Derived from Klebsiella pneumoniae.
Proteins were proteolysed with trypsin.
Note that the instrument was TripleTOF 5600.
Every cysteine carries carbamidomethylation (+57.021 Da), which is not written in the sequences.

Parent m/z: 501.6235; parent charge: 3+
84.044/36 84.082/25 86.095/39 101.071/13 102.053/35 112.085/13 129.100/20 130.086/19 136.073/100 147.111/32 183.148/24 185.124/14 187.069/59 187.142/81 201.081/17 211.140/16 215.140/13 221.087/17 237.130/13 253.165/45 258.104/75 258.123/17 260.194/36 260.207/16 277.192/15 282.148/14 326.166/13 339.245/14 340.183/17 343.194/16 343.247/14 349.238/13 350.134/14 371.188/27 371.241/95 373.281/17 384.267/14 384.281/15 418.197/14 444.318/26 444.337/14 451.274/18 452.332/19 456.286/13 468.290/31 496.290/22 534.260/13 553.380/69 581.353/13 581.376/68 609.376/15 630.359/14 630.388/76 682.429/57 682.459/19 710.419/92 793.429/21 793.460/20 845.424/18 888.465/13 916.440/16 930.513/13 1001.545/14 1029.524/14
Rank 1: TLRPLEYGEALLK
Match probability: 0.99
Modified residues: none; Chemical formula: C69H115N17O20; Backbone bonds with an ion: 11 of 12; Measured neutral mass: 1501.849 Da
Labelled peaks: imm E-H2O at 84.044, imm K-NH3 at 84.082, imm L/I at 86.095, y1-NH3 at 130.086, y1 at 147.111, y3++ at 187.142, b2 at 215.140, y2 at 260.194, a3 at 343.247, EYG internal at 350.134, b3 at 371.241, y3 at 373.281, y4 at 444.318, b4-NH3 at 451.274, b4 at 468.290, RPLE internal at 496.290, a5 at 553.380, b5 at 581.376, y6 at 630.388, a6 at 682.429, b6 at 710.419, y7 at 793.460, b8 at 930.513